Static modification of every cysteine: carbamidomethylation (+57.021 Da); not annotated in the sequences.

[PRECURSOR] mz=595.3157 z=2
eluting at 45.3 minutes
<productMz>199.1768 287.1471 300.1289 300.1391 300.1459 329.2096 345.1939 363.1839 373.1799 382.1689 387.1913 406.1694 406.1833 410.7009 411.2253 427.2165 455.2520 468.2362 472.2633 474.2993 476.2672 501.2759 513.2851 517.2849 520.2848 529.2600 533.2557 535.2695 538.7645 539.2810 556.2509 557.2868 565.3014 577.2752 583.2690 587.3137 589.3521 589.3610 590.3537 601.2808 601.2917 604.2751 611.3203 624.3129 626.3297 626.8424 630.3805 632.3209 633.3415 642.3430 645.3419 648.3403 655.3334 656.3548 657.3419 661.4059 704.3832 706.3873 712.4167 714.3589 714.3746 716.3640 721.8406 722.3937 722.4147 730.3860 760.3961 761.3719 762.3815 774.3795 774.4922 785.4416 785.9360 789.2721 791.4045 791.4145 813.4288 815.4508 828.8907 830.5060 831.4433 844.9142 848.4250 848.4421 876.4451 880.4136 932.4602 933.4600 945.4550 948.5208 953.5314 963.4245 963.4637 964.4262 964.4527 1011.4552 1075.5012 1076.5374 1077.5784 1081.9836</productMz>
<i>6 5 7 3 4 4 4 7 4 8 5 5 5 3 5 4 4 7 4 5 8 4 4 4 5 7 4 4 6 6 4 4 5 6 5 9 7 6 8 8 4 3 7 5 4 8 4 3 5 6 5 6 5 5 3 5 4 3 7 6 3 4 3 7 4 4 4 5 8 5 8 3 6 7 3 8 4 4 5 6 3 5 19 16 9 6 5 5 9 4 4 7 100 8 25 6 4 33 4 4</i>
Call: ILDGSDLIMGR
Assignment confidence: almost certain, 99%
Molecular formula: C50H88N14O17S; Monoisotopic mass: 1188.6173 Da; Precursor mass error: -0.3 ppm; Matched intensity: 33%; Protein's organism: Candidatus Lokiarchaeum; Order not shown by the fragments: M9-R11
Annotation: 199.1768 (a2), 363.1839 (y3), 468.2362 (b5-18), 476.2672 (y4), 538.7645 (y10^2), 583.2690 (b6-18), 589.3521 (y5), 601.2808 (b6), 704.3832 (y6), 714.3746 (b7), 774.3795 (y7-17), 791.4045 (y7), 848.4250 (y8), 945.4550 (y9-18), 963.4637 (y9), 1076.5374 (y10)

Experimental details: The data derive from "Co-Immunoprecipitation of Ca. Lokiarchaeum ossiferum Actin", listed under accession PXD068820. Sample origin: Candidatus Lokiarchaeum ossiferum. Experimental condition: material: formaldehyde-crosslinked cell lysate; treatment: IgG beads (control); extract: immunoprecipitation, on-bead digest. Digested with trypsin. The mass spectrometer used for acquisition was timsTOF HT.